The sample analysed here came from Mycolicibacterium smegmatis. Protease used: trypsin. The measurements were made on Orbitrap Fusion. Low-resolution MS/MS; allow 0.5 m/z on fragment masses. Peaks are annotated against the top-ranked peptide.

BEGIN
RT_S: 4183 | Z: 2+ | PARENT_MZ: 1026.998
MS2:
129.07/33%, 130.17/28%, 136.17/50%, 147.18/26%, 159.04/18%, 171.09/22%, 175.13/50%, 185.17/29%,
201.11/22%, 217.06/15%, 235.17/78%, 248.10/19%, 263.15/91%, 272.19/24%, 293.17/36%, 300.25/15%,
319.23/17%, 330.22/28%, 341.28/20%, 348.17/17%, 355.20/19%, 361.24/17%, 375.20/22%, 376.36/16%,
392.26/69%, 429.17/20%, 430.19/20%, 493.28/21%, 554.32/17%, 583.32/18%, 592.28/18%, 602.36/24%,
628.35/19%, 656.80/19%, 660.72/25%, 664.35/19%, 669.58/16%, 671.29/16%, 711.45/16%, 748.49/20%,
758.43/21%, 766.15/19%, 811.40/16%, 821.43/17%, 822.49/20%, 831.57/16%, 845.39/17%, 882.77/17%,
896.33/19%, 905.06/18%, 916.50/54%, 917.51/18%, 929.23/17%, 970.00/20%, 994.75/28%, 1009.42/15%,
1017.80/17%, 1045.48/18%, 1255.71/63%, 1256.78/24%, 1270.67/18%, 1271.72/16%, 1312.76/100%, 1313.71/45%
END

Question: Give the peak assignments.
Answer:
1312.76	y12
263.15	b2
235.17	a2
392.26	b3
1255.71	y11
916.50	y8
136.17	Imm-Y
1313.71	y12 iso1
129.07	y1-H2O
147.18	y1
602.36	y5
1256.78	y11 iso1
758.43	y6
248.10	y2
628.35	y11^2
656.80	y12^2
917.51	y8 iso1
159.04	Imm-W
592.28	b5-H2O
1045.48	y9
319.23	y3
845.39	y7
831.57	y15^2

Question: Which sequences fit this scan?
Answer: VYEMSMGPLEASRPWATK [99%]